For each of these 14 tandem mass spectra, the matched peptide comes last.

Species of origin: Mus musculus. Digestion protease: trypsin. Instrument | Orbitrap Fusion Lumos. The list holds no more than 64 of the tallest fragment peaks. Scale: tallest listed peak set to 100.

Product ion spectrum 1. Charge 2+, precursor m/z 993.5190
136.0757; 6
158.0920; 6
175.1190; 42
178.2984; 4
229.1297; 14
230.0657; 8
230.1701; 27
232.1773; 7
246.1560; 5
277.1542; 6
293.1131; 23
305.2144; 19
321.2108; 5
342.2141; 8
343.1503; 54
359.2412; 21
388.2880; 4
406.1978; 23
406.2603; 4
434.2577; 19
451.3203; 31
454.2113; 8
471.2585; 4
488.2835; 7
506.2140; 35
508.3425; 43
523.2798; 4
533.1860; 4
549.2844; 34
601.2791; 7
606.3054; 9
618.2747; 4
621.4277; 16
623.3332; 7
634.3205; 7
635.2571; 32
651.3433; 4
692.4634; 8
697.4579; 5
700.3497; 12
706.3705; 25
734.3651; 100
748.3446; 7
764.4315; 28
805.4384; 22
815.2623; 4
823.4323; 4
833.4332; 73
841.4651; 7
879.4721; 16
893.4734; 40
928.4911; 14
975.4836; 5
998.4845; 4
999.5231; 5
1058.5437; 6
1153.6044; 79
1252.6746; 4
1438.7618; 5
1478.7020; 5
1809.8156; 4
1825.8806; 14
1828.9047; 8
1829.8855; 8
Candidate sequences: {"[+304.2071]-EDGQVPGASC[+45.9877]ALGK[+304.2071]": "90%"}
Annotation: y_1 451.3203 | y_2 508.3425 | y_3 621.4277 | y_4 692.4634 | y_5 841.4651 | y_6 928.4911 | y_7 999.5231 | y_9 1153.6044 | y_10 1252.6746 | b_1 434.2577 | b_2 549.2844 | b_3 606.3054 | b_4 734.3651 | b_5 833.4332 | b_8 1058.5437 | b_12 1478.7020 | a_1 406.2603 | a_4 706.3705 | a_5 805.4384 | int(PGASC[+45.9877]A) 533.1860 | cleaved tag 305.2144

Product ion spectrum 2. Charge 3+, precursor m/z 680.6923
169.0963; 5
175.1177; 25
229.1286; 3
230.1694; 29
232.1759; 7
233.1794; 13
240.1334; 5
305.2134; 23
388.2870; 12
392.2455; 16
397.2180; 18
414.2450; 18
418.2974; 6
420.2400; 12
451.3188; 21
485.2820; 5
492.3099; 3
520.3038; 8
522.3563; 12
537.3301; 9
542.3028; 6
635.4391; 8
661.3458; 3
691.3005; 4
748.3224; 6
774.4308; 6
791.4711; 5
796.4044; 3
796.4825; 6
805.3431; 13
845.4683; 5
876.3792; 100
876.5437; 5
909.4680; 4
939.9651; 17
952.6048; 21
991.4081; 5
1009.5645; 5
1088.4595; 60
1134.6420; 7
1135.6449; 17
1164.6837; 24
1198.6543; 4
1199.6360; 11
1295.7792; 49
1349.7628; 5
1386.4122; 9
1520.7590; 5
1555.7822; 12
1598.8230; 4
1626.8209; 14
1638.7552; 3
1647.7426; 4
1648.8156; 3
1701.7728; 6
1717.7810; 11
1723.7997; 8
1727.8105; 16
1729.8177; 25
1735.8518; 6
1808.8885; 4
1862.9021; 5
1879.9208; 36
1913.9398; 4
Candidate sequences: {"[+304.2071]-SQK[+304.2071]PDAGGC[+45.9877]GAPAAR": "90%"}
Annotation: y_1 175.1177 | y_4 414.2450 | y_5 485.2820 | y_6 542.3028 | y_7 691.3005 | y_8 748.3224 | y_9 805.3431 | y_10 876.3792 | y_11 991.4081 | y_12 1088.4595 | y_13 1520.7590 | y_14 1648.8156 | b_1 392.2455 | b_2 520.3038 | b_3 952.6048 | b_5 1164.6837 | b_8 1349.7628 | b_10 1555.7822 | b_11 1626.8209 | y_2-NH3 229.1286 | y_4-NH3 397.2180 | a_2 492.3099 | a_11 1598.8230 | int(AP) 169.0963 | int(APA) 240.1334 | cleaved tag 305.2134

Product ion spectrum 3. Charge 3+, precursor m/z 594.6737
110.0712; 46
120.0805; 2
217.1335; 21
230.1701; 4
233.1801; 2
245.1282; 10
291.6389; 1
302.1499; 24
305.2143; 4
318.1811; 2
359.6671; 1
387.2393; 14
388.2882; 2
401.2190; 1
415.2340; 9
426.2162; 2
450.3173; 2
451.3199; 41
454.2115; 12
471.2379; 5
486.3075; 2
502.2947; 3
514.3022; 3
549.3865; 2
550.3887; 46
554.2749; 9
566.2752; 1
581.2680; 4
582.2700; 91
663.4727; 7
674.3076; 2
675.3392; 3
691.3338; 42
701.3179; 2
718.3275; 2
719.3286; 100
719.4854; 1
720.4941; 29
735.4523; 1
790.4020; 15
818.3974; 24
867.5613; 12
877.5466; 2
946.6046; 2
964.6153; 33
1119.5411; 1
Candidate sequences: {"[+304.2071]-C[+45.9877]QHVPFGIVK[+304.2071]": "90%"}
Annotation: y_1 451.3199 | y_2 550.3887 | y_3 663.4727 | y_4 720.4941 | y_5 867.5613 | y_6 964.6153 | b_1 454.2115 | b_2 582.2700 | b_3 719.3286 | b_4 818.3974 | b_7 1119.5411 | b_3-H2O 701.3179 | a_1 426.2162 | a_2 554.2749 | a_3 691.3338 | a_4 790.4020 | int(PF-CO) 217.1335 | int(PF) 245.1282 | int(PFG) 302.1499 | int(FGI) 318.1811 | int(VPFG) 401.2190 | int(PFGI) 415.2340 | int(PFGIV) 514.3022 | immonium H 110.0712 | immonium F 120.0805 | cleaved tag 305.2143

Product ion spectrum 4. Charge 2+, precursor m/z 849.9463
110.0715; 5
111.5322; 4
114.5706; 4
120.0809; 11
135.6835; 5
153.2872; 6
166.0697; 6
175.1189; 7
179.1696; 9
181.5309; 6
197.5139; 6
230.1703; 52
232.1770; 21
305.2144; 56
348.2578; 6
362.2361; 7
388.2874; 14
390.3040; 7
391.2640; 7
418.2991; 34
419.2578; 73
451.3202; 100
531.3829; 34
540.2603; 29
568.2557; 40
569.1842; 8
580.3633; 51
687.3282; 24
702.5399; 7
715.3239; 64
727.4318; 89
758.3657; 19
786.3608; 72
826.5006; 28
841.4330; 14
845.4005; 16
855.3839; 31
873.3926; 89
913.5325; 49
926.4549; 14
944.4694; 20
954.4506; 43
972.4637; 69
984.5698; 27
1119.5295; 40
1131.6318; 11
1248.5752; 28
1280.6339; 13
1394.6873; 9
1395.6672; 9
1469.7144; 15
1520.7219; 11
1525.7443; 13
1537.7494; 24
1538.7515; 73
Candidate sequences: {"[+304.2071]-NC[+45.9877]FASVFEK[+304.2071]": "90%"}
Annotation: y_1 451.3202 | y_2 580.3633 | y_3 727.4318 | y_4 826.5006 | y_5 913.5325 | y_6 984.5698 | y_7 1131.6318 | y_8 1280.6339 | b_1 419.2578 | b_2 568.2557 | b_3 715.3239 | b_4 786.3608 | b_5 873.3926 | b_6 972.4637 | b_7 1119.5295 | b_8 1248.5752 | b_5-H2O 855.3839 | b_6-H2O 954.4506 | a_1 391.2640 | a_2 540.2603 | a_3 687.3282 | a_4 758.3657 | a_5 845.4005 | a_6 944.4694 | parent-NH3²⁺ 841.4330 | immonium F 120.0809 | cleaved tag 305.2144

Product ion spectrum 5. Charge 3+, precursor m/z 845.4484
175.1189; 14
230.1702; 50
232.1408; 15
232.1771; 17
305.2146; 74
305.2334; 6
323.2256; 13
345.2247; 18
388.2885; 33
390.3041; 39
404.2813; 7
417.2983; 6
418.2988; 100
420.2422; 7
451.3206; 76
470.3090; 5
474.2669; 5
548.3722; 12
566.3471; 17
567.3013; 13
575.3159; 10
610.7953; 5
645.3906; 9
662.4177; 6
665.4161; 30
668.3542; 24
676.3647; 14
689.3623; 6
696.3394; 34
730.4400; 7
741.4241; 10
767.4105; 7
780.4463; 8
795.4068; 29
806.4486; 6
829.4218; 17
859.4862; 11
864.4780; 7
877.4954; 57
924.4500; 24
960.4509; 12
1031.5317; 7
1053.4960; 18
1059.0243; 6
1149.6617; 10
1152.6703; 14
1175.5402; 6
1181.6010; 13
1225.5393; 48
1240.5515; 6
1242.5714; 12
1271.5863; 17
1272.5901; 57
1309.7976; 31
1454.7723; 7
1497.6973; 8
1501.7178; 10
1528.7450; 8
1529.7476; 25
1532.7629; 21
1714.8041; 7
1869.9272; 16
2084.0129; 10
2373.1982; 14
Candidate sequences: {"[+304.2071]-IC[+45.9877]EVEEGDK[+304.2071]PDVDK[+304.2071]": "90%"}
Annotation: y_1 451.3206 | y_2 566.3471 | y_3 665.4161 | y_4 780.4463 | y_5 877.4954 | y_6 1309.7976 | y_8²⁺ 741.4241 | y_13²⁺ 1059.0243 | b_1 418.2988 | b_2 567.3013 | b_3 696.3394 | b_4 795.4068 | b_5 924.4500 | b_6 1053.4960 | b_8 1225.5393 | b_9²⁺ 829.4218 | b_11 1869.9272 | b_13 2084.0129 | y_5-H2O 859.4862 | a_1 390.3041 | a_4 767.4105 | int(DK[+304.2071]P) 645.3906 | cleaved tag 305.2146

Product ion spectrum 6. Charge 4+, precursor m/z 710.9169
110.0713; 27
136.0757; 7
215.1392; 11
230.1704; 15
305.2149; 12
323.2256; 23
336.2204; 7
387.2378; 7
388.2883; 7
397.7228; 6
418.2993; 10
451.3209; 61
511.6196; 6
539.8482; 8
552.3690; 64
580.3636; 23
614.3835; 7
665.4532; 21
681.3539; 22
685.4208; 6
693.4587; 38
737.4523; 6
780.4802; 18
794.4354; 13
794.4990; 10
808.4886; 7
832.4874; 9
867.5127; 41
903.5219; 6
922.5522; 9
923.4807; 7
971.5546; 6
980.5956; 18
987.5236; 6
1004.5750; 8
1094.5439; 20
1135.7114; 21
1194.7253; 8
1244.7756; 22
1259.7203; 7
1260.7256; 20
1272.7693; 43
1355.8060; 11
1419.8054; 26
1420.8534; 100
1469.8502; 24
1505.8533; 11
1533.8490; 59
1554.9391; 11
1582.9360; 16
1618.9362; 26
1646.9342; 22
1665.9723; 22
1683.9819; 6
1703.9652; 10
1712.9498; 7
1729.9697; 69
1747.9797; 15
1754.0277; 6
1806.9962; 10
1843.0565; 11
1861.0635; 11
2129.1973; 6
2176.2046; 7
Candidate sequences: {"[+304.2071]-K[+304.2071]NGGLGHM[+15.9949]NITLLSDITK[+304.2071]": "99%"}
Precursor error: -0.9 ppm | Matched intensity: 58% | Stretches of unproven order: K1-L5
Annotation: y_1 451.3209 | y_2 552.3690 | y_3 665.4532 | y_4 780.4802 | y_5 867.5127 | y_6 980.5956 | y_8 1194.7253 | b_5²⁺ 539.8482 | b_6 1135.7114 | b_7 1272.7693 | b_8 1419.8054 | b_9 1533.8490 | b_10 1646.9342 | b_11 1747.9797 | b_12 1861.0635 | b_15 2176.2046 | b_8-CH4SO 1355.8060 | b_9-CH4SO 1469.8502 | b_10-CH4SO 1582.9360 | b_11-CH4SO 1683.9819 | b_11-H2O 1729.9697 | b_12-H2O 1843.0565 | a_7 1244.7756 | a_9 1505.8533 | a_10 1618.9362 | int(IT) 215.1392 | immonium H 110.0713 | cleaved tag 305.2149

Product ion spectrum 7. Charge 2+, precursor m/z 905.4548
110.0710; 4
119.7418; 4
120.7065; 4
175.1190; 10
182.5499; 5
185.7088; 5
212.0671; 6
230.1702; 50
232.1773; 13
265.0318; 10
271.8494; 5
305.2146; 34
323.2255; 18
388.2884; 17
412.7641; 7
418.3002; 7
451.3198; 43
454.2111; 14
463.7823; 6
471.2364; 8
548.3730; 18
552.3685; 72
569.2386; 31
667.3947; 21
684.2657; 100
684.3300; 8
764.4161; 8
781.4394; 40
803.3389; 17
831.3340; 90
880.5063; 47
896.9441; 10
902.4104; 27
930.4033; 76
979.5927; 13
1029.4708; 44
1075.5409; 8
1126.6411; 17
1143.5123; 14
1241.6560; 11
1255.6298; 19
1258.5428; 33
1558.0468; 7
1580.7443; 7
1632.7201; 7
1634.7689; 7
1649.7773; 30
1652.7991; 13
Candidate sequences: {"[+304.2071]-C[+45.9877]DDFVVNDTK[+304.2071]": "90%"}
Annotation: y_1 451.3198 | y_2 552.3685 | y_3 667.3947 | y_4 781.4394 | y_5 880.5063 | y_7 1126.6411 | b_1 454.2111 | b_2 569.2386 | b_3 684.2657 | b_4 831.3340 | b_5 930.4033 | b_6 1029.4708 | b_7 1143.5123 | b_8 1258.5428 | y_4-NH3 764.4161 | a_4 803.3389 | a_5 902.4104 | parent-NH3²⁺ 896.9441 | cleaved tag 305.2146

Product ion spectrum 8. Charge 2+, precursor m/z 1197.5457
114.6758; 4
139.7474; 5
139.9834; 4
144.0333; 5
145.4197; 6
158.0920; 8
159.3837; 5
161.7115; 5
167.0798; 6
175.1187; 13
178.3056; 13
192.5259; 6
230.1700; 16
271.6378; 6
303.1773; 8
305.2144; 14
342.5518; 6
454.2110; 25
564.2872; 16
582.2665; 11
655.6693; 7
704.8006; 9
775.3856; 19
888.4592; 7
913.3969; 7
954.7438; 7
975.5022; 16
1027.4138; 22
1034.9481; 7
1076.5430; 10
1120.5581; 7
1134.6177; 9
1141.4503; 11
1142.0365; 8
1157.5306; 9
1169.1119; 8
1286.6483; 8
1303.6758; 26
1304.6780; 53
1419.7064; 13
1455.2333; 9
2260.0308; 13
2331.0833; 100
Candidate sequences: {"[+304.2071]-C[+45.9877]QGSGEDNLTSLGAM[+15.9949]NFAGR": "90%"}
Annotation: y_1 175.1187 | y_3 303.1773 | y_5 564.2872 | b_1 454.2110 | b_2 582.2665 | b_7 1027.4138 | b_8 1141.4503 | y_1-NH3 158.0920 | y_8-CH4SO 775.3856 | y_10-CH4SO 975.5022 | y_11-CH4SO 1076.5430 | y_13-CH4SO 1303.6758 | cleaved tag 305.2144

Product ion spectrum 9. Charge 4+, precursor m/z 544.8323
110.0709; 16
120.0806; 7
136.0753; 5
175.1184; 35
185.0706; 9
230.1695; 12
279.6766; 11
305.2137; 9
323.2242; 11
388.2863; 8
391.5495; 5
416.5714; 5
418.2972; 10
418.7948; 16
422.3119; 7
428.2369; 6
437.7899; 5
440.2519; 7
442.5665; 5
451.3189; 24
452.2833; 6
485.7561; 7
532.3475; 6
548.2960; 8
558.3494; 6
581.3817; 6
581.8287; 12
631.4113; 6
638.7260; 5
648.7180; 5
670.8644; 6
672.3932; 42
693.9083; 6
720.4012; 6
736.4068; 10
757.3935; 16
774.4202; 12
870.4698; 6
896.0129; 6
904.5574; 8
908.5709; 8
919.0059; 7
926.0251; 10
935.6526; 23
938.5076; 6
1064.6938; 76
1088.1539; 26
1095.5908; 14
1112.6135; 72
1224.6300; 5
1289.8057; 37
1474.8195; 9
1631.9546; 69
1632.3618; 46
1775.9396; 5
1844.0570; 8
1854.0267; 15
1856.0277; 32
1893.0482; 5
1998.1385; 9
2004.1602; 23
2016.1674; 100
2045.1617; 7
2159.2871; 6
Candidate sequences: {"[+304.2071]-K[+304.2071]VVEPQISELNRR": "99%"}
Precursor error: +0.7 ppm | Matched intensity: 37% | Stretches of unproven order: S8-E9, L10-R12
Annotation: y_1 175.1184 | y_4 558.3494 | y_4²⁺ 279.6766 | y_6 774.4202 | y_9 1112.6135 | y_11²⁺ 670.8644 | y_12²⁺ 720.4012 | b_2²⁺ 418.7948 | b_3 935.6526 | b_4 1064.6938 | b_5²⁺ 581.3817 | b_6 1289.8057 | y_3-NH3 428.2369 | y_6-NH3 757.3935 | y_7-NH3 870.4698 | y_9-NH3 1095.5908 | y_9-NH3²⁺ 548.2960 | y_10-NH3 1224.6300 | cleaved tag 305.2137

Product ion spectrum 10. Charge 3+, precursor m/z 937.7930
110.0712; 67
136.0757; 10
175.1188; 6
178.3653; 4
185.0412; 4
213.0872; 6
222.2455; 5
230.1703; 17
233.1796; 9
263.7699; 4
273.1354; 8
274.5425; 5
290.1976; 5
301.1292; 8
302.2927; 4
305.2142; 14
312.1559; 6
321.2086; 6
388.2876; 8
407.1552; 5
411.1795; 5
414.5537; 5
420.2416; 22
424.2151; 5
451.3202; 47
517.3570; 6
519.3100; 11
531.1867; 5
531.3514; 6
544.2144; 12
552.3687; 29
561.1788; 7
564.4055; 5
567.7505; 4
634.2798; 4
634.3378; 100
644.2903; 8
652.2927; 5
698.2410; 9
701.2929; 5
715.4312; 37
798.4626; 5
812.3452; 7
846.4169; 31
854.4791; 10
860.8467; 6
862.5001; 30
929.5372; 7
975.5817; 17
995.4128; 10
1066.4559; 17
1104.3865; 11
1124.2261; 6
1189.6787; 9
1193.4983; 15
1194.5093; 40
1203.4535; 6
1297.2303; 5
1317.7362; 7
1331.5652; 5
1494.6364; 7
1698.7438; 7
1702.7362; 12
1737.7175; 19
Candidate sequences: {"[+304.2071]-DVDPDC[+45.9877]AQHYQDVLFYTK[+304.2071]": "90%"}
Annotation: y_1 451.3202 | y_2 552.3687 | y_3 715.4312 | y_4 862.5001 | y_5 975.5817 | y_7 1189.6787 | y_8 1317.7362 | b_1 420.2416 | b_2 519.3100 | b_3 634.3378 | b_5 846.4169 | b_6 995.4128 | b_7 1066.4559 | b_8 1194.5093 | b_9 1331.5652 | b_10 1494.6364 | b_12 1737.7175 | b_12-NH3²⁺ 860.8467 | int(DP) 213.0872 | int(HY-CO) 273.1354 | int(HY) 301.1292 | int(VDP) 312.1559 | int(YQD) 407.1552 | int(HYQD) 544.2144 | int(PDC[+45.9877]AQ) 561.1788 | int(PDC[+45.9877]AQH) 698.2410 | immonium H 110.0712 | immonium Y 136.0757 | cleaved tag 305.2142

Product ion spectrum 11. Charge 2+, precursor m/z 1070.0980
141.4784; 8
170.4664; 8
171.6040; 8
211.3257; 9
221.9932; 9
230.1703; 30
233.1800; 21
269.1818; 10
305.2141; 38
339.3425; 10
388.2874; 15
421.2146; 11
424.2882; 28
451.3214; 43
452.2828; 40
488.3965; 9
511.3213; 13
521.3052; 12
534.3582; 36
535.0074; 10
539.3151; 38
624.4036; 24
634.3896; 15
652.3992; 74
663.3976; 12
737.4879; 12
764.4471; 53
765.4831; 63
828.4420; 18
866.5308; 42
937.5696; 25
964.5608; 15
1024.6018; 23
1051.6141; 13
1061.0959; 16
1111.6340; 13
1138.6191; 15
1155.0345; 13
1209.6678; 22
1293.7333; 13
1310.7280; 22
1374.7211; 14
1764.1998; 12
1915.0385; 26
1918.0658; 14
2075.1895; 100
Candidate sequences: {"[+304.2071]-FSLLTASSSITEM[+15.9949]K[+304.2071]": "99%"}
Precursor error: +1.1 ppm | Matched intensity: 65% | Stretches of unproven order: S9-I10, T11-M13
Annotation: y_1 451.3214 | y_4 828.4420 | y_10 1374.7211 | b_1 452.2828 | b_2 539.3151 | b_3 652.3992 | b_4 765.4831 | b_5 866.5308 | b_6 937.5696 | b_7 1024.6018 | b_8 1111.6340 | y_2-CH4SO 534.3582 | y_3-CH4SO 663.3976 | y_4-CH4SO 764.4471 | y_6-CH4SO 964.5608 | y_9-CH4SO 1209.6678 | b_2-H2O 521.3052 | b_3-H2O 634.3896 | b_10-H2O 1293.7333 | a_1 424.2882 | a_2 511.3213 | a_3 624.4036 | a_4 737.4879 | parent-H2O²⁺ 1061.0959 | cleaved tag 305.2141

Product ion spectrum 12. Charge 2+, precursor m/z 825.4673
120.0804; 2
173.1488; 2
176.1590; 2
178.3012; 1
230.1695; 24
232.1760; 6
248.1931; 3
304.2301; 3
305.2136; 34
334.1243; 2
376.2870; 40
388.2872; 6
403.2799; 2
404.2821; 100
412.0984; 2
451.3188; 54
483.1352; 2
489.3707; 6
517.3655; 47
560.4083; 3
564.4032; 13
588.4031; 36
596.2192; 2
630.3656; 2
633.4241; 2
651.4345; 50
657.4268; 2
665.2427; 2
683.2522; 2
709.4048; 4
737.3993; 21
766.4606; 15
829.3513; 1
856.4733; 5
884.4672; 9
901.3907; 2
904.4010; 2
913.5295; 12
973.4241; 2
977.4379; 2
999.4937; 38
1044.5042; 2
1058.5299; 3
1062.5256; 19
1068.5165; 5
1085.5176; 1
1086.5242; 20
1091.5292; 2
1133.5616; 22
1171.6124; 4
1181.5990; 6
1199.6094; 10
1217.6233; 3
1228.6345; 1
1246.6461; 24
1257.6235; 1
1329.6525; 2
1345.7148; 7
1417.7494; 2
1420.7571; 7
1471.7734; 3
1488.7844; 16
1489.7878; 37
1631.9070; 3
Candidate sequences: {"[+304.2071]-VIAC[+45.9877]FDSLK[+304.2071]": "90%"}
Annotation: y_1 451.3188 | y_2 564.4032 | y_3 651.4345 | y_4 766.4606 | y_5 913.5295 | y_6 1062.5256 | y_7 1133.5616 | y_8 1246.6461 | b_1 404.2821 | b_2 517.3655 | b_3 588.4031 | b_4 737.3993 | b_5 884.4672 | b_6 999.4937 | b_7 1086.5242 | b_8 1199.6094 | y_3-H2O 633.4241 | y_8-H2O 1228.6345 | b_7-H2O 1068.5165 | b_8-H2O 1181.5990 | a_1 376.2870 | a_2 489.3707 | a_3 560.4083 | a_4 709.4048 | a_5 856.4733 | a_7 1058.5299 | a_8 1171.6124 | int(IAC[+45.9877]) 334.1243 | int(C[+45.9877]FD) 412.0984 | int(AC[+45.9877]FD) 483.1352 | immonium F 120.0804 | cleaved tag 305.2136

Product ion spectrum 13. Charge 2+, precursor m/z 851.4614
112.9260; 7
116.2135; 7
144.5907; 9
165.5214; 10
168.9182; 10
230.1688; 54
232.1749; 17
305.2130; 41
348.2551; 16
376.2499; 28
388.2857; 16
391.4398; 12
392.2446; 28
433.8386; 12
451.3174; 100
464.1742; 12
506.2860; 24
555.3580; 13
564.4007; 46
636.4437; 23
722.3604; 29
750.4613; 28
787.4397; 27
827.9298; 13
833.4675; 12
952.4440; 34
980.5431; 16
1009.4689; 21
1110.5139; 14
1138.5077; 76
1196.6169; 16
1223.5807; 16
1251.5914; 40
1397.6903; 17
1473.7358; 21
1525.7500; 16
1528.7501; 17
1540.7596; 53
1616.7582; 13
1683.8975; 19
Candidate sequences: {"[+304.2071]-SNSEETGELK[+304.2071]": "99%"}
Precursor error: +0.3 ppm | Matched intensity: 52% | Stretches of unproven order: S3-E4, E5-T6
Annotation: y_1 451.3174 | y_2 564.4007 | y_4 750.4613 | y_6 980.5431 | y_8 1196.6169 | b_1 392.2446 | b_2 506.2860 | b_4 722.3604 | b_6 952.4440 | b_7 1009.4689 | b_8 1138.5077 | b_9 1251.5914 | a_8 1110.5139 | cleaved tag 305.2130

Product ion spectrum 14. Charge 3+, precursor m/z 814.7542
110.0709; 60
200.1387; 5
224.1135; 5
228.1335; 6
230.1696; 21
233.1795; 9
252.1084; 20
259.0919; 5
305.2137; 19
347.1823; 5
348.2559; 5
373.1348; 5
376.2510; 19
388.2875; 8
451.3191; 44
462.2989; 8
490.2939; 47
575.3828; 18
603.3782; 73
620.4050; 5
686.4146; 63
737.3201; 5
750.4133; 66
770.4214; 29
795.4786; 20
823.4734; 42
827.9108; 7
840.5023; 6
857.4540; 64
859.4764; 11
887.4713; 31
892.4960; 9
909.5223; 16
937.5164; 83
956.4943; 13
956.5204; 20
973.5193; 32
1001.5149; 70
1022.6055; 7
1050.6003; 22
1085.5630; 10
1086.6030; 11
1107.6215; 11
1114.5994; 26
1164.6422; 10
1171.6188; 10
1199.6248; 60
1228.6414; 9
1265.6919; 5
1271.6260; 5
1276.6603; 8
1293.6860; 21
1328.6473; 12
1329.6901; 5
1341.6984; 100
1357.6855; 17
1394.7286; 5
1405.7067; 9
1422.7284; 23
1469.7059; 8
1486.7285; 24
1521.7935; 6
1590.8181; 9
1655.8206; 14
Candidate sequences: {"[+304.2071]-ANLM[+15.9949]HNLGGEEVSVAC[+45.9877]K[+304.2071]": "90%"}
Annotation: y_1 451.3191 | y_4 770.4214 | y_5 857.4540 | y_6 956.5204 | y_7 1085.5630 | y_9 1271.6260 | y_10 1328.6473 | b_1 376.2510 | b_2 490.2939 | b_3 603.3782 | b_4 750.4133 | b_5 887.4713 | b_6 1001.5149 | b_7 1114.5994 | b_8 1171.6188 | b_9 1228.6414 | b_10 1357.6855 | b_11 1486.7285 | b_4-CH4SO 686.4146 | b_5-CH4SO 823.4734 | b_6-CH4SO 937.5164 | b_7-CH4SO 1050.6003 | b_8-CH4SO 1107.6215 | b_9-CH4SO 1164.6422 | b_10-CH4SO 1293.6860 | b_11-CH4SO 1422.7284 | b_11-NH3 1469.7059 | b_12-CH4SO 1521.7935 | b_13-H2O²⁺ 827.9108 | a_1 348.2559 | a_2 462.2989 | a_3 575.3828 | a_5 859.4764 | a_6 973.5193 | a_7 1086.6030 | a_10 1329.6901 | int(NL-CO) 200.1387 | int(HN-CO) 224.1135 | int(NL) 228.1335 | int(HN) 252.1084 | int(EE) 259.0919 | int(GGEE) 373.1348 | immonium H 110.0709 | cleaved tag 305.2137